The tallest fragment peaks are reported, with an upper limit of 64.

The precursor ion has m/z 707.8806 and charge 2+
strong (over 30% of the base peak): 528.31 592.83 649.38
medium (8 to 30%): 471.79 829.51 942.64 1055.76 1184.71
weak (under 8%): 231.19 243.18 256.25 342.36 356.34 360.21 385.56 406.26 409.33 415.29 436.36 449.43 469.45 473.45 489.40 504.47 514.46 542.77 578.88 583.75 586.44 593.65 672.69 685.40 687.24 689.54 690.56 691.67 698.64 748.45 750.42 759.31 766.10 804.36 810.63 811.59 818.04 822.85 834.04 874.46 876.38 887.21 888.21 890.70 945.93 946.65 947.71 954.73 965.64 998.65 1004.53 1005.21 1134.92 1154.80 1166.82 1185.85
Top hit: [Carbamidomethyl]-RGDGAESVIIELV (toss-up)
Observed mass: 1413.747 Da
Explained peaks: a2 at 243.18, y3-H2O at 342.36, b9^2 at 471.79, y4 at 473.45, b5 at 514.46, b10^2 at 528.31, y5 at 586.44, b11^2 at 592.83, b12^2 at 649.38, b8 at 829.51, b9 at 942.64, y9-H2O at 954.73, b10 at 1055.76, b11 at 1184.71, b11 isotope at 1185.85

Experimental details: Organism: Staphylococcus aureus subsp. aureus str. Newman. Recorded for this sample: strain: Newman; material: cells; medium: chemically defined medium without methionine; treatment: methionine addition after methionine deprivation; dose: 10 mM methionine. Protein cleavage by trypsin. MS2 resolution: low (0.5 m/z tolerance).